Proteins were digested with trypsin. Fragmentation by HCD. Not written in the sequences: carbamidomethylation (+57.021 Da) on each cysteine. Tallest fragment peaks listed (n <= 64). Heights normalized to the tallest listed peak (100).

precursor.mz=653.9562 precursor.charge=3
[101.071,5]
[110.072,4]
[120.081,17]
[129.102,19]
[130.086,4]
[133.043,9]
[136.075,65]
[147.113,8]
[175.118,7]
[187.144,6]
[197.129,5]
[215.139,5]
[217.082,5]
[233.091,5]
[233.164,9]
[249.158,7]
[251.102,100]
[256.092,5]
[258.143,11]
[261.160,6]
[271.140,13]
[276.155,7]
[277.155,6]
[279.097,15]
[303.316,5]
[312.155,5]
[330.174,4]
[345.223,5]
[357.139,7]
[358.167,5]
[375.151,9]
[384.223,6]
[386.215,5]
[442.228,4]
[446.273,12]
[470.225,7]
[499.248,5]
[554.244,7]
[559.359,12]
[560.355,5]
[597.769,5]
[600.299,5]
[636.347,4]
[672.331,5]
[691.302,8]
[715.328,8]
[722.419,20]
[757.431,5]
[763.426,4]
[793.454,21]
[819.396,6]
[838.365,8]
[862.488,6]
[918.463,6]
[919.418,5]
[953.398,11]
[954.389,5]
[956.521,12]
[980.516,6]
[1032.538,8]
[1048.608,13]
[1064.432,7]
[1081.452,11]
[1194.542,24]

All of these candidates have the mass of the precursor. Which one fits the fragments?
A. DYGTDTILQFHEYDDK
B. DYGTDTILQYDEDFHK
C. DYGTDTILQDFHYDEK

The answer is C, DYGTDTILQDFHYDEK.

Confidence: near certain, 99%
Explained peaks: a2 = 251.10, immonium Y = 136.08, y9 = 1194.54, y1-H2O = 129.10, immonium F = 120.08, b2 = 279.10, y2-H2O = 258.14, y7 = 953.40, y8 = 1081.45, internal GTDT = 375.15, y1 = 147.11, y6 = 838.37, y5 = 691.30, y8-NH3 = 1064.43, y4 = 554.24, y2 = 276.16, internal TI-CO = 187.14, internal TD = 217.08, internal TI-H2O = 197.13, immonium Q = 101.07, internal TI = 215.14, y9 2+ = 597.77, y1-NH3 = 130.09, immonium H = 110.07